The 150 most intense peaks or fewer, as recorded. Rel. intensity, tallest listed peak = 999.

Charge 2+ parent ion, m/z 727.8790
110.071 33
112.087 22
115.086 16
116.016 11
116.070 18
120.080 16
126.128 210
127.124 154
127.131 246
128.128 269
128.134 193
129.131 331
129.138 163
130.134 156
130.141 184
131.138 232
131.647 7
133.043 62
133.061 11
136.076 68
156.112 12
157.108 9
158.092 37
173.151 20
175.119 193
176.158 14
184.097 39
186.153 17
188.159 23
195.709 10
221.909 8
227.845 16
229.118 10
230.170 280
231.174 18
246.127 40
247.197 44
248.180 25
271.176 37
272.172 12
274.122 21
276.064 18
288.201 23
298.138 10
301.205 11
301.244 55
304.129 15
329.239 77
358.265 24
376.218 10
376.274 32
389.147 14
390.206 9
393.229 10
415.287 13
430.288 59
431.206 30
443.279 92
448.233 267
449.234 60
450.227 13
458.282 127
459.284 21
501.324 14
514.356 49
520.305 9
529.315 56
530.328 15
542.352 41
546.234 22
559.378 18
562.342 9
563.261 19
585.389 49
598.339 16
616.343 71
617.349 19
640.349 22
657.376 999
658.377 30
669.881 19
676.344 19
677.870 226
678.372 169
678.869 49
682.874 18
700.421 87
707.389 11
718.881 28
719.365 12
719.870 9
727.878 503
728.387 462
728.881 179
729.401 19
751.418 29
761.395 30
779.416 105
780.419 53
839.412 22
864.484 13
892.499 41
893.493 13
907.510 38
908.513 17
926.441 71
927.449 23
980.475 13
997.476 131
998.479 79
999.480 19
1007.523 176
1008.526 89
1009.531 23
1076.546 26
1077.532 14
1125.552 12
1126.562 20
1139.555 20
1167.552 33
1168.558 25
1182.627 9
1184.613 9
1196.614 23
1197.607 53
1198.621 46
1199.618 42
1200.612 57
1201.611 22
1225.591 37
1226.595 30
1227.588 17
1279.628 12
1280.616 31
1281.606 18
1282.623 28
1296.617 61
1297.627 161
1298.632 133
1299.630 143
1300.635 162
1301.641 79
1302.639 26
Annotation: 175.12 (y1), 288.20 (y2), 448.23 (y3), 563.26 (y4), 676.34 (y5), 839.41 (y6), 926.44 (y7), 997.48 (y8), 458.28 (b1), 529.32 (b2), 616.34 (b3), 779.42 (b4), 390.21 (b4 2+), 892.50 (b5), 1007.52 (b6), 1167.55 (b7), 157.11 (y1-H2O), 158.09 (y1-NH3), 271.18 (y2-NH3), 431.21 (y3-NH3), 546.23 (y4-NH3), 598.34 (b3-H2O), 761.40 (b4-H2O), 430.29 (a1), 501.32 (a2), 751.42 (a4), 1139.56 (a7), 718.88 (precursor-H2O 2+), 719.37 (precursor-NH3 2+), 727.88 (precursor 2+), 389.15 (internal LDC[+57.0215]), 112.09 (Imm-R-NH3), 133.04 (Imm-C(cam)), 136.08 (Imm-Y), 230.17 (intact tag), 126.13 (tag reporter), 127.12 (tag reporter), 127.13 (tag reporter), 128.13 (tag reporter), 128.13 (tag reporter), 129.13 (tag reporter), 129.14 (tag reporter), 130.13 (tag reporter), 130.14 (tag reporter), 131.14 (tag reporter), 231.17 (intact tag iso1), 449.23 (y3 iso1), 459.28 (b1 iso1), 617.35 (b3 iso1), 719.87 (precursor-NH3 2+ iso1), 780.42 (b4 iso1), 927.45 (y7 iso1), 998.48 (y8 iso1), 999.48 (y8 iso2), 1008.53 (b6 iso1), 1009.53 (b6 iso2), 1168.56 (b7 iso1)
Peptide call: [+229.1629]-K[+100.0160]ASYLDC[+57.0215]IR [0.90]
Formula: C60[13C]4H104N15[15N]O20S; Monoisotopic mass: 1453.7438 Da; Mass error: -0.2 ppm; Share of listed intensity explained: 53%; Bonds covered: 8 of 8; Taxon: Homo sapiens

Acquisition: The sample was prepared from Homo sapiens. Conditions of this sample: material: vitreous humor. Protein cleavage by trypsin. Acquisition details: instrument Orbitrap Exploris 480, fragmentation HCD.